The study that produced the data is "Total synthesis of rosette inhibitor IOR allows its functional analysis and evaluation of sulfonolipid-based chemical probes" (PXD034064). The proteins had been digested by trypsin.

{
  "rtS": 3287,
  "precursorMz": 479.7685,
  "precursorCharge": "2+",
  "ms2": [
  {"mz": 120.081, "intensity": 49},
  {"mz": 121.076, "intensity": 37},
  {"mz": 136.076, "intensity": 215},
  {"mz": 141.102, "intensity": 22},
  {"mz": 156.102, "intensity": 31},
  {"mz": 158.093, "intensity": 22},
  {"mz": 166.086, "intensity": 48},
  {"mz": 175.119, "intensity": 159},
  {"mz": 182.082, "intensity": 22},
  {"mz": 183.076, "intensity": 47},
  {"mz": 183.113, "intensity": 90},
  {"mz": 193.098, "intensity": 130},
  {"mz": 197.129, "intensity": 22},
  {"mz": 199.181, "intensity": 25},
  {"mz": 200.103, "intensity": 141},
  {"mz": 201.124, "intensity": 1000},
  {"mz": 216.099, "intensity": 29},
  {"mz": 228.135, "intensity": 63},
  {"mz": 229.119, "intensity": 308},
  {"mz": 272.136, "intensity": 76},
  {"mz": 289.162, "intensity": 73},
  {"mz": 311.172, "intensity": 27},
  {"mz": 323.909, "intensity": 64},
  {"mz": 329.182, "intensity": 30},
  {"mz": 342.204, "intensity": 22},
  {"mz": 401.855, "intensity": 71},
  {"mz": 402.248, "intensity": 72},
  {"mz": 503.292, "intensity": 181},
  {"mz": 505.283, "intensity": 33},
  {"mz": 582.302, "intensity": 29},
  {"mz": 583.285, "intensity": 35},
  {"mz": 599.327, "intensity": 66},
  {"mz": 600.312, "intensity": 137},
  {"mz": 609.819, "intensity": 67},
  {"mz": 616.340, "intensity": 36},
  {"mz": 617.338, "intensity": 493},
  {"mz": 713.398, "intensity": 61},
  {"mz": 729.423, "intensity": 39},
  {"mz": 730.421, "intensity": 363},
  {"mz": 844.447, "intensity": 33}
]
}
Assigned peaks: y1+ +R = 175.119; y2+ +N = 289.162; y3+ +I = 402.248; y4+ +T = 503.292; y5+ +N = 617.338; y6+ +L = 730.421; b2+ +DL = 229.119; b3+ +L = 342.204; y1-NH3+ = 158.093; y2-NH3+ = 272.136; y5-H2O+ = 599.327; y5-NH3+ = 600.312; y6-NH3+ = 713.398; a2+ = 201.124; internal NT = 216.099; internal LN = 228.135; internal LNT-H2O = 311.172; internal LNT = 329.182
Proposed peptide: DLLNTINR
Est. probability: 0.99
Close rivals: none close
Theoretical neutral mass: 957.5243 Da
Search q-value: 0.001
Precursor neutral mass: 957.522 Da
Order not shown by the fragments: D1-L2